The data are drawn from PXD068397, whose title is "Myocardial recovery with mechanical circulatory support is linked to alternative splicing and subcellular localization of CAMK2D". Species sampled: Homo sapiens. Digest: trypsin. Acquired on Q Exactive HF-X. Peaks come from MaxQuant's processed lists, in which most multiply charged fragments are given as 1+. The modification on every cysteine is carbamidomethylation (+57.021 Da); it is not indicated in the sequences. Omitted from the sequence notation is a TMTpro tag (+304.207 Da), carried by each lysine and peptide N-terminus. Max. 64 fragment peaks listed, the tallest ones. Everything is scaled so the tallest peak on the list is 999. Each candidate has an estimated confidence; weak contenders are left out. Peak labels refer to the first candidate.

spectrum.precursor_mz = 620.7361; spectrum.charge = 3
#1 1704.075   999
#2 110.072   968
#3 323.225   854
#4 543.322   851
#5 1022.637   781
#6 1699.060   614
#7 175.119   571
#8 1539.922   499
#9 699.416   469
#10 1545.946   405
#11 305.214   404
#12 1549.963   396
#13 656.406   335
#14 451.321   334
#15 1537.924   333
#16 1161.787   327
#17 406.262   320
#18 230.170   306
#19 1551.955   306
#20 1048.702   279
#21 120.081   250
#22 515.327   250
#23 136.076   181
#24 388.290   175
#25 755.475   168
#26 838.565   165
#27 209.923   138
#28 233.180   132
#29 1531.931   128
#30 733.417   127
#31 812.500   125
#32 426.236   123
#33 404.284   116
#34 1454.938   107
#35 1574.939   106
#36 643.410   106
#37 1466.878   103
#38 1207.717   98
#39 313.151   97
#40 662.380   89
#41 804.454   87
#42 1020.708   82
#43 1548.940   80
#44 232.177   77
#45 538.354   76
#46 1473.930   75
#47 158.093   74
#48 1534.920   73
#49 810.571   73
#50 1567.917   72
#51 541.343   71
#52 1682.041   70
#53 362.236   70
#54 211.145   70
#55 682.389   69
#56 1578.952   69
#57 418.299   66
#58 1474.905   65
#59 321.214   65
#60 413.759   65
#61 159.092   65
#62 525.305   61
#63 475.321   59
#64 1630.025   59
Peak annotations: 175.119 is y1 +R, 515.327 is y4 +QLV, 699.416 is y6 +PS, 812.500 is y7 +L, 1022.637 is y9 +PL, 1454.938 is y10 +K, 406.262 is b1 +T, 838.565 is b2 +K, 1048.702 is b4 +PL, 1161.787 is b5 +L, 1473.930 is b8 +PSQ, 158.093 is y1-NH3, 682.389 is y6-NH3, 810.571 is a2, 1020.708 is a4, 313.151 is internal PSQ, 426.236 is internal LPSQ, 525.305 is internal PSQLV, 305.214 is cleaved tag
Sequences that fit: {"TKPLLPSQLVR": "99%"}
Modifications: only the fixed ones; Molecular formula: C73[13C]14H152N18[15N]4O21; Monoisotopic mass: 1859.1853 Da; Precursor mass error: +0.6 ppm; Precursor neutral mass: 1859.186 Da; Termini: one end was not made by the enzyme; Order not shown by the fragments: P3-L4, P6-S7, L9-V10